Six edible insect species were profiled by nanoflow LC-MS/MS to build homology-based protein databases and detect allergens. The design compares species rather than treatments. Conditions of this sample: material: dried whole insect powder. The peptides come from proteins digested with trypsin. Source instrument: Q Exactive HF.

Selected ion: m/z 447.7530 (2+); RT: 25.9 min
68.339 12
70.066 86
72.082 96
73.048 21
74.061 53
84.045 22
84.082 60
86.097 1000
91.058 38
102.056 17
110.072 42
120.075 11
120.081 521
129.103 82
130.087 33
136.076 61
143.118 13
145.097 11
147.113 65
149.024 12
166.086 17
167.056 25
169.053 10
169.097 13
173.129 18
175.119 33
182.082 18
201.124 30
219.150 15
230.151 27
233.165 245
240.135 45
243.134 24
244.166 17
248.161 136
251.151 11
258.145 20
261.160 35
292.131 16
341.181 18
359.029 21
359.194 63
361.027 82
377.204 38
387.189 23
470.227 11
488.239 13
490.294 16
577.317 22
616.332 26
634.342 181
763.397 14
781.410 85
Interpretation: LFGSLETK
Certainty: 0.99
Theoretical neutral mass: 893.4858 Da | Intensity explained: 80% | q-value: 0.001 | Protein match: Mitochondrial voltage-dependent anion channel (VDAC, M1PVC8) | Location: 53-60 | Precursor neutral mass: 893.491 Da
Peak labels:
68.339 12 <?>
70.066 86 <?>
72.082 96 <?>
73.048 21 <?>
74.061 53 <T immonium>
84.045 22 <E-H2O immonium>
84.082 60 <K-NH3 immonium>
86.097 1000 <L/I immonium>
91.058 38 <?>
102.056 17 <E immonium>
110.072 42 <?>
120.075 11 <?>
120.081 521 <F immonium>
129.103 82 <y1-H2O>
130.087 33 <y1-NH3>
136.076 61 <?>
143.118 13 <?>
145.097 11 <?>
147.113 65 <y1>
149.024 12 <?>
166.086 17 <?>
167.056 25 <?>
169.053 10 <?>
169.097 13 <?>
173.129 18 <int. SL-CO>
175.119 33 <?>
182.082 18 <?>
201.124 30 <int. SL>
219.150 15 <?>
230.151 27 <y2-H2O>
233.165 245 <a2>
240.135 45 <int. GSL-H2O>
243.134 24 <int. LE>
244.166 17 <?>
248.161 136 <y2>
251.151 11 <?>
258.145 20 <int. GSL>
261.160 35 <b2>
292.131 16 <int. FGS>
341.181 18 <?>
359.029 21 <?>
359.194 63 <y3-H2O>
361.027 82 <?>
377.204 38 <y3>
387.189 23 <int. GSLE>
470.227 11 <?>
488.239 13 <?>
490.294 16 <?>
577.317 22 <y5>
616.332 26 <y6-H2O>
634.342 181 <y6>
763.397 14 <y7-H2O>
781.410 85 <y7>